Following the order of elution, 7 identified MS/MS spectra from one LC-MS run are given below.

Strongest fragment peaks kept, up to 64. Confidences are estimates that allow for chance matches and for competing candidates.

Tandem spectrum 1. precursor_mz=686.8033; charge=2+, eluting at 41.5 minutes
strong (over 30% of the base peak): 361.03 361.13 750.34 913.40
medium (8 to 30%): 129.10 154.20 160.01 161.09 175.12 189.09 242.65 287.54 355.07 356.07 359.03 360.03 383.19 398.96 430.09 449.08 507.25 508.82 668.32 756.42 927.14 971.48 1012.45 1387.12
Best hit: TSGDVYGADTGSSR - 0.90
PTMs: none | Precursor error: +1.3 ppm | Matched intensity: 50% | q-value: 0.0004 | Order not shown by the fragments: T1-S2, G3-D4, G7-D9, T10-S13
Fragment annotation: {"175.12": "y1", "507.25": "y5", "750.34": "y8", "913.40": "y9", "1012.45": "y10", "189.09": "b2", "361.13": "b4", "161.09": "a2"}

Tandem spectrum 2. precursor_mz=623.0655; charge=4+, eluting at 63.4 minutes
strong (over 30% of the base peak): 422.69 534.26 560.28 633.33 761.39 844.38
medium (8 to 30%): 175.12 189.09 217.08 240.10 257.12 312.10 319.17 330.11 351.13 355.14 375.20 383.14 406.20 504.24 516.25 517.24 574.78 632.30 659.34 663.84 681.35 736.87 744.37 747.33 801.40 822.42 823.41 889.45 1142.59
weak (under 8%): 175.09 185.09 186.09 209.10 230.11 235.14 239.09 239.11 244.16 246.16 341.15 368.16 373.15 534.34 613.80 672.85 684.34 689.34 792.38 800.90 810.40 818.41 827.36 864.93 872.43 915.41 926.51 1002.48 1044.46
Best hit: SETDKKPWGITTQQQQVQSGSR - 0.99
PTMs: none | Precursor error: +0.9 ppm | Matched intensity: 44% | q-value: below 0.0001 | Order not shown by the fragments: T3-K6, P7-I10, G20-S21
Fragment annotation: {"175.12": "y1", "319.17": "y3", "406.20": "y4", "534.26": "y5", "633.33": "y6", "761.39": "y7", "889.45": "y8", "801.40": "y21+++", "217.08": "b2", "689.34": "b6", "1142.59": "b10", "672.85": "b12++", "736.87": "b13++", "800.90": "b14++", "864.93": "b15++", "516.25": "y5-H2O", "517.24": "y5-NH3", "744.37": "y7-NH3", "872.43": "y8-NH3", "613.80": "b11-NH3++", "663.84": "b12-H2O++", "792.38": "b14-NH3++", "189.09": "a2", "230.11": "int TQ", "257.12": "int QQ"}

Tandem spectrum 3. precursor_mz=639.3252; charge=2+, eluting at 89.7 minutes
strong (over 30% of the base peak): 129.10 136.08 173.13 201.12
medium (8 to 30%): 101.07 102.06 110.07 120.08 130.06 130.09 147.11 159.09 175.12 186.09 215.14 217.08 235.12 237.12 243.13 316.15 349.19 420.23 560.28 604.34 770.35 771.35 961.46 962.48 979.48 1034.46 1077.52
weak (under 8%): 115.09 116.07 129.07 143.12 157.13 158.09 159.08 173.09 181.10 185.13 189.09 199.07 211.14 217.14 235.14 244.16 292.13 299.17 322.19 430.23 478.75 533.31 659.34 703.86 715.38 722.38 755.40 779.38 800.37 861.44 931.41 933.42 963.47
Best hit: SIDTEQALAAMK - 0.99
PTMs: none | Precursor error: +2.0 ppm | Matched intensity: 39% | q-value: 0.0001 | Source protein: DExH-box ATP-dependent RNA helicase DExH8 (At2g47680, O22243) | Location: 305-316 | Order not shown by the fragments: S1-I2, E5-Q6, A10-M11
Fragment annotation: {"147.11": "y1", "349.19": "y3", "420.23": "y4", "533.31": "y5", "604.34": "y6", "861.44": "y8", "962.48": "y9", "1077.52": "y10", "201.12": "b2", "316.15": "b3", "129.10": "y1-H2O", "130.09": "y1-NH3", "715.38": "y7-NH3", "173.13": "a2", "101.07": "imm. Q", "102.06": "imm. E"}

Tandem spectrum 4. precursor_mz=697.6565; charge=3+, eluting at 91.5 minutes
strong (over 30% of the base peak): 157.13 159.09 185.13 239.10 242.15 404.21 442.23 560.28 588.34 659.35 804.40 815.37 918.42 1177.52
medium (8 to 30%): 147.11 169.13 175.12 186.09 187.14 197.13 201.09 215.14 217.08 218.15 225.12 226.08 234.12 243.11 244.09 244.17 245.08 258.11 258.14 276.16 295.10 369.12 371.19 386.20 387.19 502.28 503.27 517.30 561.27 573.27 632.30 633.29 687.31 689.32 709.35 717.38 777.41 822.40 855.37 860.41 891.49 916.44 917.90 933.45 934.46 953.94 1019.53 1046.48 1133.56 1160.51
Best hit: LQEAMNQVDEESEALQEK - 0.99
PTMs: none | Precursor error: +0.1 ppm | Matched intensity: 36% | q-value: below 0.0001 | Order not shown by the fragments: L1-Q2, D9-E10
Fragment annotation: {"147.11": "y1", "276.16": "y2", "404.21": "y3", "517.30": "y4", "588.34": "y5", "717.38": "y6", "804.40": "y7", "933.45": "y8", "1177.52": "y10", "242.15": "b2", "371.19": "b3", "442.23": "b4", "573.27": "b5", "687.31": "b6", "815.37": "b7", "258.14": "y2-H2O", "386.20": "y3-H2O", "387.19": "y3-NH3", "225.12": "b2-NH3"}

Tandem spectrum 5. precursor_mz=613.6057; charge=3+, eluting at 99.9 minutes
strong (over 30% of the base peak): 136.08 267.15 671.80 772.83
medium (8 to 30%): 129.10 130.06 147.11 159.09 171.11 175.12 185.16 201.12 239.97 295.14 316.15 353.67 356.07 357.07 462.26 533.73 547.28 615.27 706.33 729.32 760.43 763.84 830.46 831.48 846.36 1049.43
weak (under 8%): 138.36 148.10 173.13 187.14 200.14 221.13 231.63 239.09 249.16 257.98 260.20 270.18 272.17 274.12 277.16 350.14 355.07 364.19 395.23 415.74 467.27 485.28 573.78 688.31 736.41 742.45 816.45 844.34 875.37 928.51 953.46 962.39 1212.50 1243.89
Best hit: FFSDIYSSADEDMRR - 0.99
PTMs: none | Precursor error: +0.6 ppm | Matched intensity: 61% | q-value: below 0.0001 | Source protein: Protein SGT1 homolog B (SGT1B, Q9SUT5) | Location: 303-317 | Order not shown by the fragments: S7-D10, E11-D12, M13-R14
Fragment annotation: {"175.12": "y1", "462.26": "y3", "231.63": "y3++", "706.33": "y5", "353.67": "y5++", "533.73": "y9++", "615.27": "y10++", "671.80": "y11++", "729.32": "y12++", "772.83": "y13++", "846.36": "y14++", "295.14": "b2", "688.31": "y5-H2O", "875.37": "y7-NH3", "962.39": "y8-NH3", "1049.43": "y9-NH3", "1212.50": "y10-NH3", "267.15": "a2", "249.16": "int IY-CO", "277.16": "int IY", "316.15": "int SDI", "350.14": "int FSD", "364.19": "int IYS", "136.08": "imm. Y"}

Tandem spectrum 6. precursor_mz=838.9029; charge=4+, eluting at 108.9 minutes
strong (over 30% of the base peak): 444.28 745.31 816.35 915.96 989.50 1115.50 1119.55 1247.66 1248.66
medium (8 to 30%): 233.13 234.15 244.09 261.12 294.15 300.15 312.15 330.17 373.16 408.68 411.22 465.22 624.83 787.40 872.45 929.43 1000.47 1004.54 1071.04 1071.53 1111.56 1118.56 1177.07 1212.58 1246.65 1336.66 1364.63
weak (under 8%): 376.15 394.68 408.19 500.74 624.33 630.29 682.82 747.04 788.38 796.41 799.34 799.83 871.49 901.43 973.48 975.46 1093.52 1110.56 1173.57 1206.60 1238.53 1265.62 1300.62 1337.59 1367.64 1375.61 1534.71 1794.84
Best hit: DRASAEDALADPYFSGLSNSEREPTTQPISK - 0.90
PTMs: none | Precursor error: -0.9 ppm | Matched intensity: 65% | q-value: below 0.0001 | Order not shown by the fragments: D1-E6, G16-L17, S18-E23, P24-Q27, P28-I29, S30-K31
Fragment annotation: {"234.15": "y2", "444.28": "y4", "871.49": "y8", "787.40": "y14++", "872.45": "y16++", "915.96": "y17++", "989.50": "y18++", "1071.04": "y19++", "1119.55": "y20++", "1177.07": "y21++", "1212.58": "y22++", "630.29": "b6", "745.31": "b7", "373.16": "b7++", "816.35": "b8", "408.68": "b8++", "929.43": "b9", "465.22": "b9++", "1000.47": "b10", "500.74": "b10++", "1115.50": "b11", "1375.61": "b13", "1110.56": "y20-H2O++", "901.43": "a9", "233.13": "int PY-CO", "261.12": "int PY", "300.15": "int DAL", "376.15": "int DPY", "408.19": "int PYF", "1071.53": "y19++ isotope"}

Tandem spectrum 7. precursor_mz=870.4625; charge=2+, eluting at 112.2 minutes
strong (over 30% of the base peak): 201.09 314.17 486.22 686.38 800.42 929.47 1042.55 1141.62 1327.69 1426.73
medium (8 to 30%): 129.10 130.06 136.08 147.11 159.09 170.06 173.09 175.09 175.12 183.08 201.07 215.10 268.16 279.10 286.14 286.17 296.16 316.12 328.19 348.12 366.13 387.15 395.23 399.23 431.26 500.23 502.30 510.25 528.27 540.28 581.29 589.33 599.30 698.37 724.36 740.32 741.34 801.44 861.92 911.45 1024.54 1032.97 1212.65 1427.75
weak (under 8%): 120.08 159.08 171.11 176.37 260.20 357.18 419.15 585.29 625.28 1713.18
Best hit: EAIVDAVLENPSAGNLK - 0.99
PTMs: none | Precursor error: +0.2 ppm | Matched intensity: 72% | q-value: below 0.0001 | Source protein: Sec1 family domain-containing protein MIP3 (MIP3, F4IP69) | Location: 604-620 | Order not shown by the fragments: E1-A2, G14-N15
Fragment annotation: {"147.11": "y1", "260.20": "y2", "431.26": "y4", "502.30": "y5", "589.33": "y6", "686.38": "y7", "800.42": "y8", "929.47": "y9", "1042.55": "y10", "1141.62": "y11", "1212.65": "y12", "1327.69": "y13", "1426.73": "y14", "201.09": "b2", "314.17": "b3", "528.27": "b5", "599.30": "b6", "698.37": "b7", "129.10": "y1-H2O", "911.45": "y9-H2O", "1024.54": "y10-H2O", "183.08": "b2-H2O", "296.16": "b3-H2O", "395.23": "b4-H2O", "510.25": "b5-H2O", "581.29": "b6-H2O", "173.09": "a2", "286.17": "a3", "159.08": "int SA", "171.11": "int AV", "215.10": "int VD", "286.14": "int VDA", "328.19": "int IVD", "357.18": "int LEN", "540.28": "int PSAGNL"}

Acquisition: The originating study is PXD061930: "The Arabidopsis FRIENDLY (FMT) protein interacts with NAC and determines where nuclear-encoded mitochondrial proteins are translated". The material is from Arabidopsis thaliana. The study asks which proteins are near the Arabidopsis FRIENDLY (FMT) protein during translation, using TurboID proximity labelling. Seedlings expressing Turbo-FMT or the Turbo-YFP control were labelled with biotin, with or without prior cycloheximide to block translation. Biotinylated proteins were purified and identified by LC-MS/MS. Recorded for this sample: material: seedlings; time: 8 days growth, 6 h biotin labelling; medium: liquid medium; extract: streptavidin-purified biotinylated proteins, on-bead trypsin digest. The enzyme used for digestion was trypsin. Acquired on Q Exactive Plus.